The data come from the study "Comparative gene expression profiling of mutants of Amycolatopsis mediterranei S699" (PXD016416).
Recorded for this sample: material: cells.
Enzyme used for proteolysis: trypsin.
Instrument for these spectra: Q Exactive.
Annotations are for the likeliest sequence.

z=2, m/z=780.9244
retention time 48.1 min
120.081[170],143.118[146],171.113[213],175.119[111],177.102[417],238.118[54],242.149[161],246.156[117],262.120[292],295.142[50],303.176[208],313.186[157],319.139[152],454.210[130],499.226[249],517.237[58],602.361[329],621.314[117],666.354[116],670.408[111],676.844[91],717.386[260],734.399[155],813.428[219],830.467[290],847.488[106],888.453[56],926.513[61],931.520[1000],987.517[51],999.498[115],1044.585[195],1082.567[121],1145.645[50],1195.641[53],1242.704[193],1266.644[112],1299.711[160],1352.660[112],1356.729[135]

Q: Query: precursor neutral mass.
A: 1559.834 Da, calculated as (m/z − 1.00728) × 2.

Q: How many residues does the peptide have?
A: A total of 15 residues.

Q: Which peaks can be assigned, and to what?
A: 120.081 [Imm-F], 143.118 [internal VA-CO], 171.113 [internal VA], 175.119 [y_1+], 177.102 [a_1+], 246.156 [y_2+], 262.120 [b_2+], 319.139 [b_3+], 499.226 [b_5-H2O+], 517.237 [b_5+], 602.361 [y_6+], 717.386 [y_7+], 830.467 [y_8+], 931.520 [y_9+], 1044.585 [y_10+], 1145.645 [y_11+], 1242.704 [y_12+], 1299.711 [y_13+], 1356.729 [y_14+]

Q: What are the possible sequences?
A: [Carbamidomethyl]-FGGPTITLDGVTVAR
Confidence: 0.85

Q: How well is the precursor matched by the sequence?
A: theoretical_mz=780.9227; error=+2.2 ppm.

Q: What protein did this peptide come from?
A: Chaperonin GroEL (groEL, A0A9R0U687), residues 43 to 57.

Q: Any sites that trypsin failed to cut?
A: Zero.

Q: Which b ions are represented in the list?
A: b2, b3 and b5.